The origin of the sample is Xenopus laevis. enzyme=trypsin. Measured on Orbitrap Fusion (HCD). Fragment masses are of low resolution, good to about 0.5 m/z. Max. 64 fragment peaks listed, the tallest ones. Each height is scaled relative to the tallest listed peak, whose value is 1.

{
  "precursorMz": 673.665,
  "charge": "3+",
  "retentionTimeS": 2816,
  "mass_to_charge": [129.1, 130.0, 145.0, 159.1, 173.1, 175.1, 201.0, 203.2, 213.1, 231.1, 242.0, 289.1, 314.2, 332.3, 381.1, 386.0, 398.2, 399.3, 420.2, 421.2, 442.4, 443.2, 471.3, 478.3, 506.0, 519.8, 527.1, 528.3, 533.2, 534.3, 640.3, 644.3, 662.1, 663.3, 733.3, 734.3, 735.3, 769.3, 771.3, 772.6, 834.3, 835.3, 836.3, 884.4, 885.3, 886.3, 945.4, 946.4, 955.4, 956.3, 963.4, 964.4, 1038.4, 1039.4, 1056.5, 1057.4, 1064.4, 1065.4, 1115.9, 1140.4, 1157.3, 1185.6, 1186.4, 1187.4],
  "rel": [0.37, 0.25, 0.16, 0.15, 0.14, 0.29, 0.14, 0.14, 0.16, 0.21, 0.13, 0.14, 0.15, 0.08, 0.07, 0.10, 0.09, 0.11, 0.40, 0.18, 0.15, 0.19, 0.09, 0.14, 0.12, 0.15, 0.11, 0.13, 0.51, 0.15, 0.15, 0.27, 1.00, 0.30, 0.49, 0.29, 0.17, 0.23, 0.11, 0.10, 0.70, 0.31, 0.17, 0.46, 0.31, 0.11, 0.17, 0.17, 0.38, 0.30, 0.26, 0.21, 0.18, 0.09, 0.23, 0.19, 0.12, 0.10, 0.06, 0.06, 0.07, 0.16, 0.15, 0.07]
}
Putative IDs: {"LQRELEDATETAEIMNR": "99%"}
Matched intensity: 65% | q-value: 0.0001 | Precursor neutral mass: 2017.973 Da | Order taken from the database: L1-Q2
Fragment matches: 175.1 [y1]; 289.1 [y2]; 145.0 [y2^2]; 420.2 [y3]; 533.2 [y4]; 662.1 [y5]; 733.3 [y6]; 834.3 [y7]; 963.4 [y8]; 1064.4 [y9]; 242.0 [b2]; 398.2 [b3]; 527.1 [b4]; 640.3 [b5]; 769.3 [b6]; 884.4 [b7]; 955.4 [b8]; 478.3 [b8^2]; 1056.5 [b9]; 1185.6 [b10]; 946.4 [y8-NH3]; 381.1 [b3-NH3]; 519.8 [b9-H2O^2]; 644.3 [y5-H2O or b11^2]; 534.3 [y4 M+1]; 663.3 [y5 M+1]; 734.3 [y6 M+1]; 835.3 [y7 M+1]; 885.3 [b7 M+1]; 1057.4 [b9 M+1]; 1065.4 [y9 M+1]; 1186.4 [b10 M+1]